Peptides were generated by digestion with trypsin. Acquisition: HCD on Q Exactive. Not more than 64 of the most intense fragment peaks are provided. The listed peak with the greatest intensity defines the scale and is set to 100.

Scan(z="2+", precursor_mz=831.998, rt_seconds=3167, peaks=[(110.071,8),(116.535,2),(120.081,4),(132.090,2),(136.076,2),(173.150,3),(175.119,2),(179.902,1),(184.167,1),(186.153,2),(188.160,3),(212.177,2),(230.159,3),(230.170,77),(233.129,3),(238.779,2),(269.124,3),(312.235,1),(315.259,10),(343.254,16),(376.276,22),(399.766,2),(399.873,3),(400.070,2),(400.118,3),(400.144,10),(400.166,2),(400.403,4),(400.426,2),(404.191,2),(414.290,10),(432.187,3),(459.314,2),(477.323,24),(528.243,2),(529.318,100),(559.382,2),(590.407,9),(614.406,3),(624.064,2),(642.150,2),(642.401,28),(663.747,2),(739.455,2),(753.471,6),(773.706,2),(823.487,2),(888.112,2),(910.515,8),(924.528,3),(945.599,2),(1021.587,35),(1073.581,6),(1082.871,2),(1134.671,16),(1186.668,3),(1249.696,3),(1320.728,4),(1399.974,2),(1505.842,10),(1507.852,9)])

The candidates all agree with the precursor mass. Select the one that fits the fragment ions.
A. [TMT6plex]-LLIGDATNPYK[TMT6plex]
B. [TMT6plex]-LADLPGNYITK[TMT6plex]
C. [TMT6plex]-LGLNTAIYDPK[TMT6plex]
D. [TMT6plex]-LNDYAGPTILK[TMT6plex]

[TMT6plex]-LADLPGNYITK[TMT6plex], choice B. Matched ions (b and y): 3 for A, 17 for B, 3 for C and 3 for D.

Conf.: very high, 99%
Peak identities: immonium Y = 136.076; whole tag = 230.170; int PGN = 269.124; a1 = 315.259; b1 = 343.254; y1 = 376.276; b2 = 414.290; int PGNY = 432.187; y2-H2O = 459.314; y2 = 477.323; b3 = 529.318; y3 = 590.407; a4 = 614.406; b4 = 642.401; b5 = 739.455; y4 = 753.471; p-NH3^2 = 823.487; b7 = 910.515; y6 = 924.528; y7 = 1021.587; b8 = 1073.581; y8 = 1134.671; b9 = 1186.668; y9 = 1249.696; y10 = 1320.728